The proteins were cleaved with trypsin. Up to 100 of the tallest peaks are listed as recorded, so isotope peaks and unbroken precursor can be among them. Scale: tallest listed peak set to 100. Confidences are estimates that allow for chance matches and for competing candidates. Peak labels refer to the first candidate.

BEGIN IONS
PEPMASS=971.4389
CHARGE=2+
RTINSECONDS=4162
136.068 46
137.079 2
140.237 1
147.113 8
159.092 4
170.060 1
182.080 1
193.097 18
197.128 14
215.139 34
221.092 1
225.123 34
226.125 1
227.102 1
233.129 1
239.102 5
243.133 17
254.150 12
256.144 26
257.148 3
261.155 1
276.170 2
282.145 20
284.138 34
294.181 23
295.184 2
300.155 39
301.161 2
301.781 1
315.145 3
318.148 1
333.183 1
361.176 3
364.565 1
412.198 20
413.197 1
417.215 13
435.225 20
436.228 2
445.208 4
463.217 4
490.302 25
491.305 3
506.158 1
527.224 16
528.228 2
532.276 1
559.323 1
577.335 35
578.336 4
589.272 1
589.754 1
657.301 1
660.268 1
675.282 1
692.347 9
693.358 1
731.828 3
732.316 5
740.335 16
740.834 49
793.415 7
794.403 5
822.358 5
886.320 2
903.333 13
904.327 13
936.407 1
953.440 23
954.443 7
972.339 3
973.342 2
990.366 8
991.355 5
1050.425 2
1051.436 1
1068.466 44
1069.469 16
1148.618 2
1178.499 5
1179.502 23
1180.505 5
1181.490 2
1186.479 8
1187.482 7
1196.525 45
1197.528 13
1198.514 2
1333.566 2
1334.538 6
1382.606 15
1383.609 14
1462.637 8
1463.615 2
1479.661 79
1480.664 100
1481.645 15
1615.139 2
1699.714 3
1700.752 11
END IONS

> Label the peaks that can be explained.
ion	m/z
y1	147.11
y2	294.18
y4	490.30
y5	577.34
y7	793.42
y8	953.44
y9	1068.47
y10	1196.53
y11	1382.61
y12	1479.66
y12++	740.34
b2	243.13
b3	300.16
b4	463.22
y2-H2O	276.17
y5-H2O	559.32
y8-NH3	936.41
y10-NH3	1179.50
y12-NH3	1462.64
b2-H2O	225.12
b3-H2O	282.15
b4-H2O	445.21
a2	215.14
a4	435.23
GY-CO internal	193.10
PV internal	197.13
GY internal	221.09
PW-CO internal	256.14
PW internal	284.14
WQ internal	315.15
PWQ internal	412.20
PWQD internal	527.22
imm(W)	159.09
b2-H2O isotope	226.13
PW-CO internal isotope	257.15
y2 isotope	295.18
b3 isotope	301.16
a4 isotope	436.23
y4 isotope	491.31
PWQD internal isotope	528.23
y5 isotope	578.34
y8 isotope	954.44
y9 isotope	1069.47
y10-NH3 isotope	1180.51
y10 isotope	1197.53
y11 isotope	1383.61
y12 isotope	1480.66

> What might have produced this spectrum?
EIGYPWQDC(cam)TDSPVFK (very strong, 99%)

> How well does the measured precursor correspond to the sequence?
Expected m/z 971.4380; deviation +0.9 ppm.

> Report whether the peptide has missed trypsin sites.
Zero missed sites.

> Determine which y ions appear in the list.
y1, y2, y4, y5, y7, y8, y9, y10, y11 and y12.

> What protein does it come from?
Threonine dehydratase (SMACR_07383, A0A8S8ZL54), residues 605 to 620.